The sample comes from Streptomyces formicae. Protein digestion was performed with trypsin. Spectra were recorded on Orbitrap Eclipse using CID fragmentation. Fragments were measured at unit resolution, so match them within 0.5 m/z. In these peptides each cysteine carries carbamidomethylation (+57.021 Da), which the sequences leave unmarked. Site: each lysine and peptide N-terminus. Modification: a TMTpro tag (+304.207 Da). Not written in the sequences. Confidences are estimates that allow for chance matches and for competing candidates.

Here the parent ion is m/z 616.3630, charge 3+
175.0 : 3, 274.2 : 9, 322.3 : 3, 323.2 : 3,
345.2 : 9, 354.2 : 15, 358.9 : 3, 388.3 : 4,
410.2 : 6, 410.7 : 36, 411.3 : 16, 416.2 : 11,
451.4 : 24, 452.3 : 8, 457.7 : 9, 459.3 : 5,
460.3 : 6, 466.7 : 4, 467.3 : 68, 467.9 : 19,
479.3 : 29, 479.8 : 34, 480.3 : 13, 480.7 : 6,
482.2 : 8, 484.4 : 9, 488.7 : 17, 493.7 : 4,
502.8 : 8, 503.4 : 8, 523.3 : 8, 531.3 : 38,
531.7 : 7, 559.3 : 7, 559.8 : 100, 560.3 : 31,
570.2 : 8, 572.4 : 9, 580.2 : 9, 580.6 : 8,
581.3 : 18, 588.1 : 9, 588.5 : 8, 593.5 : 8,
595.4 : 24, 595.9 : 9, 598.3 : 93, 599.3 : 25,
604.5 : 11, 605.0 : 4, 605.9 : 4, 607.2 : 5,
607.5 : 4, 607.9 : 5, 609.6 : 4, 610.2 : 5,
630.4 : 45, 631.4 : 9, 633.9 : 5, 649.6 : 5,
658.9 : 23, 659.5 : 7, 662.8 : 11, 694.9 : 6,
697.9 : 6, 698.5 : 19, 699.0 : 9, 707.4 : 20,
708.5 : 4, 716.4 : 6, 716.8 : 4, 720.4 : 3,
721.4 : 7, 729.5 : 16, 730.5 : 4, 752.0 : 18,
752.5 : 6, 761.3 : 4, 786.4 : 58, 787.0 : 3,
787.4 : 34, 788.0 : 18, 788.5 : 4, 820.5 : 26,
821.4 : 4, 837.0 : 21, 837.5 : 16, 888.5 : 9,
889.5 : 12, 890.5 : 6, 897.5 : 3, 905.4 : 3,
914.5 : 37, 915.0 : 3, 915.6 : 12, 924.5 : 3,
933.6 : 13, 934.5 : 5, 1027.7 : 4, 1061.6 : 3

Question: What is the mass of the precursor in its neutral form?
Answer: It is 1846.067 Da, since (m/z − 1.00728) × 3 gives that value.

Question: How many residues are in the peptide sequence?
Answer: 15 residues long.

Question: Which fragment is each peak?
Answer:
559.8: b8++
467.3: b6++
786.4: y8+
630.4: y6+
531.3: y5+
914.5: y9+
560.3: b3+
820.5: b5+
658.9: b10++
837.0: b14++
707.4: b4+
752.0: b12++
729.5: y7+
933.6: b6+
416.2: y4+
345.2: y3+
631.4: y6+ isotope
457.7: y9++
274.2: y2+
934.5: b6+ isotope
708.5: b4+ isotope
821.4: b5+ isotope
730.5: y7+ isotope
1027.7: y10+
1061.6: b7+

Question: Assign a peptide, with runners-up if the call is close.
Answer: LAAM(+15.99)LLQGVVDAAVR (0.99)